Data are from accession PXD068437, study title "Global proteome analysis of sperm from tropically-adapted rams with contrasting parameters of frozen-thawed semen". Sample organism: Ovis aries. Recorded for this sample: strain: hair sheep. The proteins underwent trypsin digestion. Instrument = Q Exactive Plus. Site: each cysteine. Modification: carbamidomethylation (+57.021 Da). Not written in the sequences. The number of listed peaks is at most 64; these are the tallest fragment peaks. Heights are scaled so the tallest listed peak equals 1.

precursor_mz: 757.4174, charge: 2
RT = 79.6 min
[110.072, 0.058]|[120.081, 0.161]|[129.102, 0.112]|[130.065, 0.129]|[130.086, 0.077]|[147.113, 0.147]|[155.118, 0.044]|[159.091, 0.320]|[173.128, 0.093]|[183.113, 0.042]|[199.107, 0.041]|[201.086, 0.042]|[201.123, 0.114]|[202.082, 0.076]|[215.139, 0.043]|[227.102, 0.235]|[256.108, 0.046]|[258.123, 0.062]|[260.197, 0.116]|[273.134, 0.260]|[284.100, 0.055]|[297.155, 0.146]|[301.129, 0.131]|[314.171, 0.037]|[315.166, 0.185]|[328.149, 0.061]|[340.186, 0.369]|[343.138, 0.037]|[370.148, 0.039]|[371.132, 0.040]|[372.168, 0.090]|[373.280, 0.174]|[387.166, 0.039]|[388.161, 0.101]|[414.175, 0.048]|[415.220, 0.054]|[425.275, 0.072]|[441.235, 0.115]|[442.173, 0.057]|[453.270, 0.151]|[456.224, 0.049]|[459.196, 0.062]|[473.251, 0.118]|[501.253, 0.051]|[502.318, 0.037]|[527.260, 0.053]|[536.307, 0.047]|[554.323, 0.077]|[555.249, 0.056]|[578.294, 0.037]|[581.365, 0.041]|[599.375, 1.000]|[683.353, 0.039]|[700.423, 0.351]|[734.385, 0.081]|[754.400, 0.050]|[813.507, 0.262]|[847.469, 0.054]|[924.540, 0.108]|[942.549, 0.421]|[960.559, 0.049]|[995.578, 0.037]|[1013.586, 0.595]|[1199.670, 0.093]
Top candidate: LSNWAELTPELLK
Confidence in the match: very high
Chemical formula: C70H112N16O21; Calculated monoisotopic mass: 1512.8188 Da; Explained intensity: 82%; Cleavages seen: 11 of 12; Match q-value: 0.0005; Peptide ends: one end was not made by the enzyme
Matched peaks: 129.102 = y1-18, 130.086 = y1-17, 147.113 = y1, 159.091 = immonium W, 173.128 = a2, 183.113 = b2-18, 199.107 = internal-TP, 201.086 = internal-AE, 201.123 = b2, 202.082 = internal-SN, 215.139 = internal-LT, 227.102 = internal-PE, 258.123 = internal-WA, 260.197 = y2, 273.134 = internal-NW-28, 297.155 = b3-18, 301.129 = internal-NW, 314.171 = internal-AEL, 315.166 = b3, 328.149 = internal-TPE, 340.186 = internal-PEL, 370.148 = internal-SNW-18, 372.168 = internal-NWA, 373.280 = y3, 387.166 = internal-WAE, 388.161 = internal-SNW, 415.220 = internal-AELT, 441.235 = internal-ELTP, 453.270 = internal-PELL, 459.196 = internal-SNWA, 502.318 = y4, 555.249 = b5-17, 581.365 = y5-18, 599.375 = y5, 700.423 = y6, 813.507 = y7, 924.540 = y8-18, 942.549 = y8, 995.578 = y9-18, 1013.586 = y9, 1199.670 = y10